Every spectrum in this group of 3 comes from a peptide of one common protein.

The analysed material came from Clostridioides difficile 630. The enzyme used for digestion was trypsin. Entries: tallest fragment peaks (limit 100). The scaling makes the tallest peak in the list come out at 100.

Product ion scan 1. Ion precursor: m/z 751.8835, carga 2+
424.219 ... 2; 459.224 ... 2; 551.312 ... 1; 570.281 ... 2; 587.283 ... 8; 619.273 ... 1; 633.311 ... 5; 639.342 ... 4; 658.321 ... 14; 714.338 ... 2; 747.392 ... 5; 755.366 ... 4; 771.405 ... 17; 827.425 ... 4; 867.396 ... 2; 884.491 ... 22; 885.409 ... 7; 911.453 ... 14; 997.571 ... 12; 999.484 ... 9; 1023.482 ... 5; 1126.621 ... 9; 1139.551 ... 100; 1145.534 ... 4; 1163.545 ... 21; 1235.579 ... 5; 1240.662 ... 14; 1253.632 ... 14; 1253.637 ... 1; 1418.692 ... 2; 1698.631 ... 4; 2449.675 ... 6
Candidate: DFNELLLAYYNK
Confidence: 99%
Fragment annotation:
424.219 y3
587.283 y4
619.273 b5
658.321 y5
771.405 y6
827.425 b7-H2O
884.491 y7
997.571 y8
1126.621 y9
1240.662 y10

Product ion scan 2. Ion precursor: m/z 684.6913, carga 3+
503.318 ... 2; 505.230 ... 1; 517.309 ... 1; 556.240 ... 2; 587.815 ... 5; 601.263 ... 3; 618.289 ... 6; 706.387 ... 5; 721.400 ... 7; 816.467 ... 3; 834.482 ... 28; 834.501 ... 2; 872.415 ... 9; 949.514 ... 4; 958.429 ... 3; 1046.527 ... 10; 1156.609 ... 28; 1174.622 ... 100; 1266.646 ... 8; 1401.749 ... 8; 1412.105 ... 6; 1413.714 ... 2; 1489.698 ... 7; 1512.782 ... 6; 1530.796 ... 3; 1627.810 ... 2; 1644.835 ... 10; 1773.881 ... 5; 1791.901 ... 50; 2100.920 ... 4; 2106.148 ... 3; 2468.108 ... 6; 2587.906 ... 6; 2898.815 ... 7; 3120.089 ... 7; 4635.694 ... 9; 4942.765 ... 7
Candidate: FIFNENIPQDLGFVDRK
Confidence: 99%
Fragment annotation:
517.309 y4
587.815 y10^2
721.400 y6
816.467 y7-H2O
834.482 y7
949.514 y8
1156.609 y10-H2O
1174.622 y10
1401.749 y12
1512.782 y13-H2O
1530.796 y13
1627.810 y14-NH3
1644.835 y14
1773.881 y15-H2O
1791.901 y15

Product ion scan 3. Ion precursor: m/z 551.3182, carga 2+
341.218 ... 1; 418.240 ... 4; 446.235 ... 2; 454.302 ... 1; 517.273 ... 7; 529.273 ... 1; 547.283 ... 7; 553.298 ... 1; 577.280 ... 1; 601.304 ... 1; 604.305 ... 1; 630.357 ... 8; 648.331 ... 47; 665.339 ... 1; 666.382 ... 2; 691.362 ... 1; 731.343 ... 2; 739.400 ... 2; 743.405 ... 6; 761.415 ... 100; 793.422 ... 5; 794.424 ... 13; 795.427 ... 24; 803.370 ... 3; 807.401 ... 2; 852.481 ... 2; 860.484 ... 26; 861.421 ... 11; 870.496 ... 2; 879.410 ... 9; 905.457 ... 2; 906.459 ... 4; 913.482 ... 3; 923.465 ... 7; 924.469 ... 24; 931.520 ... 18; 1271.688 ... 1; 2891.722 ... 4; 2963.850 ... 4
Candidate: GLAVITEVSGR
Confidence: 99%
Fragment annotation:
341.218 b4
418.240 y4
454.302 b5
529.273 y5-H2O
547.283 y5
648.331 y6
666.382 b7-H2O
743.405 y7-H2O
761.415 y7
852.481 b9-H2O
860.484 y8
870.496 b9
931.520 y9

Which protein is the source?
DNA-directed RNA polymerase subunit beta' (rpoC, Q18CF3).

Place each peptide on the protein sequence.
DFNELLLAYYNK (519-530), FIFNENIPQDLGFVDRK (559-575), GLAVITEVSGR (939-949).

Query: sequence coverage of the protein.
A total of 40 of 1161 residues (3%).